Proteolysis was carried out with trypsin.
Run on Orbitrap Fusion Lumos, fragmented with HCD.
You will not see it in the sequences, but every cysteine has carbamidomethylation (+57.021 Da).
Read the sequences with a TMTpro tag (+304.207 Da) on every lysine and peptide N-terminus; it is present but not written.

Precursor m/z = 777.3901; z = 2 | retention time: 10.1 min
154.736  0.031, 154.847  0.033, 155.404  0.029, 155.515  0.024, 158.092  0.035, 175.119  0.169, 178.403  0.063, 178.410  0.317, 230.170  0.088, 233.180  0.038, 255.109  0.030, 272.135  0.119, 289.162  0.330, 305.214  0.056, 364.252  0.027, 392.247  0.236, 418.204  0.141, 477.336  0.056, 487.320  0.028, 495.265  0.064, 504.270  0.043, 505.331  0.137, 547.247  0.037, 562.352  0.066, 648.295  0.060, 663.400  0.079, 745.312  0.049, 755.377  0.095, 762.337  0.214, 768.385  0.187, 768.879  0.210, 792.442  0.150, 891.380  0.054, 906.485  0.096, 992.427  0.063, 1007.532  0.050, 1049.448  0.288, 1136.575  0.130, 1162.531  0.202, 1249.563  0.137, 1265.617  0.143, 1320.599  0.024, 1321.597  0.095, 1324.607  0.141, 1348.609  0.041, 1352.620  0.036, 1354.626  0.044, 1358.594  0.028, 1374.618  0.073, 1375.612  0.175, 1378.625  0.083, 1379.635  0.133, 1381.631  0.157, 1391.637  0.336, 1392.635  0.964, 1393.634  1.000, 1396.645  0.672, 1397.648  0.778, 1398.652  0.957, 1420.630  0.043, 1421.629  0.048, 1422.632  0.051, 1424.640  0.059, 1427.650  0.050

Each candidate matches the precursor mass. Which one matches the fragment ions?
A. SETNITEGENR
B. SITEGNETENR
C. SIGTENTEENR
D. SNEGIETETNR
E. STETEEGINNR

(C)
The b and y ion matches total 8 for A, 14 for B, 19 for C, 6 for D and 6 for E.

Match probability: 99%
Fragment matches: [(175.119, "y(1)+"), (289.162, "y(2)+"), (418.204, "y(3)+"), (547.247, "y(4)+"), (648.295, "y(5)+"), (762.337, "y(6)+"), (891.380, "y(7)+"), (992.427, "y(8)+"), (1049.448, "y(9)+"), (1162.531, "y(10)+"), (392.247, "b(1)+"), (505.331, "b(2)+"), (562.352, "b(3)+"), (663.400, "b(4)+"), (792.442, "b(5)+"), (906.485, "b(6)+"), (1007.532, "b(7)+"), (1136.575, "b(8)+"), (1265.617, "b(9)+"), (158.092, "y(1)-NH3+"), (272.135, "y(2)-NH3+"), (745.312, "y(6)-NH3+"), (487.320, "b(2)-H2O+"), (364.252, "a(1)+"), (477.336, "a(2)+"), (768.385, "p-H2O++"), (768.879, "p-NH3++"), (305.214, "whole tag")]